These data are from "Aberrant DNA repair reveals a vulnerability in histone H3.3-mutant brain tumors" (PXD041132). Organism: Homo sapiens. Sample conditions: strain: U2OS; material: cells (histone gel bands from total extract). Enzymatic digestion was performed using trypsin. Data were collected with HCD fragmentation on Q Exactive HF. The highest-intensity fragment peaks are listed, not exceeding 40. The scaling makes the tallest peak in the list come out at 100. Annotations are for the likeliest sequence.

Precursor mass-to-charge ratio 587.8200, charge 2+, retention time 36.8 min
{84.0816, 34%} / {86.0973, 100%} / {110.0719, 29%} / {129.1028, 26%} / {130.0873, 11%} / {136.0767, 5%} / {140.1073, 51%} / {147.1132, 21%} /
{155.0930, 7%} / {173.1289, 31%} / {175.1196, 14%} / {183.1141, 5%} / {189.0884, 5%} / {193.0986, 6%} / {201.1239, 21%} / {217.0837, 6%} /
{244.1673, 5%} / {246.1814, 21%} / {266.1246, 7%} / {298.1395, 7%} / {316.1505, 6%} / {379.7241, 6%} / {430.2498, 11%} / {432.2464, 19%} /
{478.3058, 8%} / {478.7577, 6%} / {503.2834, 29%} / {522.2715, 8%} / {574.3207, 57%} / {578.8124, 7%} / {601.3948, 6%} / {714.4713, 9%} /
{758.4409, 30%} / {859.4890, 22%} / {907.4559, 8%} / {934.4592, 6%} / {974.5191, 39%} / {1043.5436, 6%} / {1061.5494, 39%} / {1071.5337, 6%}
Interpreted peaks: {"L/I immonium": 86.0973, "y(6)": 574.3207, "y(9)": 974.5191, "y(10)": 1061.5494, "K-NH3 immonium": 84.0816, "a(2)": 173.1289, "y(7)": 758.4409, "y(5)": 503.2834, "y(1)-H2O": 129.1028, "y(8)": 859.4890, "y(1)": 147.1132, "b(2)": 201.1239, "y(2)": 246.1814, "y(4)": 432.2464, "y(1)-NH3": 130.0873, "y(8)++": 430.2498, "y(10)-H2O++": 522.2715, "p-H2O++": 578.8124, "b(3)-H2O": 298.1395, "b(3)": 316.1505, "y(9)-H2O++": 478.7577, "y(7)++": 379.7241, "y(10)-H2O": 1043.5436, "int DT": 217.0837, "b(2)-H2O": 183.1141, "int DT-CO": 189.0884}
Call: LSDTK[Propionyl]AAGEVK
Confidence: high
Modifications: propionylation on K5 | Monoisotopic mass: 1173.6241 Da | Share of listed intensity explained: 77% | Cleavages seen: 9 of 10 | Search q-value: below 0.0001 | Species: Homo sapiens | Measured neutral mass: 1173.625 Da | Order not shown by the fragments: G8-E9